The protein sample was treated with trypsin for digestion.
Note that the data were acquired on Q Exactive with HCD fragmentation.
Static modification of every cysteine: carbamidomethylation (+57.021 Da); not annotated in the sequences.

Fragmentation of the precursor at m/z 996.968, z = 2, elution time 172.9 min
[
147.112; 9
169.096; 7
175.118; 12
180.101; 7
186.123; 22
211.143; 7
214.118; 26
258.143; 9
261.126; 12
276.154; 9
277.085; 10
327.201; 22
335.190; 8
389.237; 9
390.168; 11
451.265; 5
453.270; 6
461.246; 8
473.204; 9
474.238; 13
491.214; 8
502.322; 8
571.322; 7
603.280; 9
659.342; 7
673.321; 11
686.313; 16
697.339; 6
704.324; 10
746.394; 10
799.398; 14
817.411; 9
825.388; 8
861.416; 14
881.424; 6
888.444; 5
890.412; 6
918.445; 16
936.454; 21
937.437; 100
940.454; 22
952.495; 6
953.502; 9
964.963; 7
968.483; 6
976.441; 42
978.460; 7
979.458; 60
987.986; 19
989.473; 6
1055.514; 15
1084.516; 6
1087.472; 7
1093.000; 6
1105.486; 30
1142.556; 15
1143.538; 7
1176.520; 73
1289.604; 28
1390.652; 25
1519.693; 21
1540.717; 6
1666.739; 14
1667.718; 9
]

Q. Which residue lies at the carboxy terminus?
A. Lysine, written K.

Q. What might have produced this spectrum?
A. {"NVLM[+15.9949]ETIAEN[+0.9840]DEDLIEK": "99%"}

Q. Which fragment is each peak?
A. y1 at 147.11, a2 at 186.12, b2 at 214.12, y2-H2O at 258.14, int. LM[+15.9949] at 261.13, y2 at 276.15, int. M[+15.9949]E at 277.09, b3 at 327.20, y3 at 389.24, int. LM[+15.9949]E at 390.17, b4 at 474.24, int. LM[+15.9949]ET at 491.21, y4 at 502.32, b5 at 603.28, b6-H2O at 686.31, b6 at 704.32, y6 at 746.39, b7-H2O at 799.40, b7 at 817.41, y7 at 861.42, b8 at 888.44, y15^2+ at 890.41, precursor-CH4SO^2+ at 964.96, y8 at 976.44, y9-H2O at 1087.47, y9 at 1105.49, y10 at 1176.52, y11 at 1289.60, y12 at 1390.65, y13 at 1519.69, y14 at 1666.74